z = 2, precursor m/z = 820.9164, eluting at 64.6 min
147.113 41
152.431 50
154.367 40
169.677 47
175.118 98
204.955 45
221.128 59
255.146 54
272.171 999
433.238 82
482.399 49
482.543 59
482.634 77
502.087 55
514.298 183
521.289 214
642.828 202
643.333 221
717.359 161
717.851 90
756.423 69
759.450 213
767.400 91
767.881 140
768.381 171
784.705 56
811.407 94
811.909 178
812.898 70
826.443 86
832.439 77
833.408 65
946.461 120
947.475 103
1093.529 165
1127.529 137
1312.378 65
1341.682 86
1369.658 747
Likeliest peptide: VQEGADRELELEPR (99%)
Calculated monoisotopic mass: 1639.8166 Da
Mass error: +1.0 ppm
Intensity explained: 56%
Backbone bonds with an ion: 7 of 13
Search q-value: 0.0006
Protein's organism: Enterocloster hominis
Stretches of unproven order: V1-E3, G4-D6, R7-E8, L11-E12
Peaks accounted for: y1 at 175.118; y2-NH3 at 255.146; y2 at 272.171; y4 at 514.298; y8++ at 521.289; y11++ at 642.828; y5 at 643.333; y6 at 756.423; prec-H2O++ at 811.909; b10 at 1127.529; b12 at 1369.658

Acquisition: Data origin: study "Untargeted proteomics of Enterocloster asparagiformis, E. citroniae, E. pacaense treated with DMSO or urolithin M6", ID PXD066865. Sample details: material: cell lysate; treatment: vehicle (DMSO); time: 4 h. The protease here was trypsin. The instrument used was Orbitrap Fusion.